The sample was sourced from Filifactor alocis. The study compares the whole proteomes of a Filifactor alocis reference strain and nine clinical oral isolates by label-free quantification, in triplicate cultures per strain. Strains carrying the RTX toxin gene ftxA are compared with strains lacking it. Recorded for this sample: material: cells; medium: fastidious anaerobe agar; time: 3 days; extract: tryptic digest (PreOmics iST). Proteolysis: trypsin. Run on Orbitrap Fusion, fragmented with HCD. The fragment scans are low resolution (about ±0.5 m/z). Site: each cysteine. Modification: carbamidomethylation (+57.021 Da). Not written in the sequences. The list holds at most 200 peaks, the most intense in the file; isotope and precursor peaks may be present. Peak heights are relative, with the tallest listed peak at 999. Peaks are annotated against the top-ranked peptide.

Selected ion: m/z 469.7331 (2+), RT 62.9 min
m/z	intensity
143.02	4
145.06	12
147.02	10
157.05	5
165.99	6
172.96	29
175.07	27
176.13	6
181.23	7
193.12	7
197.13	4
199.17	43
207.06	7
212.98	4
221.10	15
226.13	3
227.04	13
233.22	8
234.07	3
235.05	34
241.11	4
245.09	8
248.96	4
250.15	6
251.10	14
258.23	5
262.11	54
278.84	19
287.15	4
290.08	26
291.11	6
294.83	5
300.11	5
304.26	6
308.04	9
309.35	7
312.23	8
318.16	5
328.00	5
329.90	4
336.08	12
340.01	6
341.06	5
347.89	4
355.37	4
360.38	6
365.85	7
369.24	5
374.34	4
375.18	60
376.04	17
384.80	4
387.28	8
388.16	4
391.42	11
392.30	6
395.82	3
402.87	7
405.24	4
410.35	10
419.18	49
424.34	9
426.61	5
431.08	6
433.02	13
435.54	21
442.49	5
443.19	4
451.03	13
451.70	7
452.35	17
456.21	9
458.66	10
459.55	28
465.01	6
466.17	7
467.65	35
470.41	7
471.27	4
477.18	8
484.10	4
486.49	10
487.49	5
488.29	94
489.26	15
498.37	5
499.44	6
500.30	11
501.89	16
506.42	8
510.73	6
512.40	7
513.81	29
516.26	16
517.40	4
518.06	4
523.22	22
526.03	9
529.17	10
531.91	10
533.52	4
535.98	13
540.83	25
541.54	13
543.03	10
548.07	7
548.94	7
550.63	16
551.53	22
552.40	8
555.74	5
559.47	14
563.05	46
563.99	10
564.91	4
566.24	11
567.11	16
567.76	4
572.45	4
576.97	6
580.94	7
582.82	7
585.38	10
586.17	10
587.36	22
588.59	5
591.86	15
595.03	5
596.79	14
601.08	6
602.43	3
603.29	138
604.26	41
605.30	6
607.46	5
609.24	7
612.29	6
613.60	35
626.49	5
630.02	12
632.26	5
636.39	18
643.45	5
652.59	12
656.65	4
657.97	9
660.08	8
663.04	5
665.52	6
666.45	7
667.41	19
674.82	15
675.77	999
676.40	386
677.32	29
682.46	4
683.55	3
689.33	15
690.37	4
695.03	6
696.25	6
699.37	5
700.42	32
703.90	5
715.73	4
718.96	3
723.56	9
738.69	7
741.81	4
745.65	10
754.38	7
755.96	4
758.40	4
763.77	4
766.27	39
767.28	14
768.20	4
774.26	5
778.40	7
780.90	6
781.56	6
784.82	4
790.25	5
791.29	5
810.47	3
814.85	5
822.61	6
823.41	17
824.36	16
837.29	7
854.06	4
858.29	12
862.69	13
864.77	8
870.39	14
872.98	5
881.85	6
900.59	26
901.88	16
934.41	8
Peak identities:
y1	175.07
y2	262.11
y3	375.18
y4	488.29
y5	603.29
y6	766.27
b2	172.96
b6	677.32
y3 13C	376.04
y4 13C	489.26
y5 13C	604.26
y6 13C	767.28
Possible peptides:
- DGYDLISR [0.90]
Chemical formula: C40H63N11O15
Precursor error: +1.2 ppm
Share of listed intensity explained: 15%
Backbone bonds with an ion: 6 of 7
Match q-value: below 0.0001
Order not fixed by the main ion series: D1-G2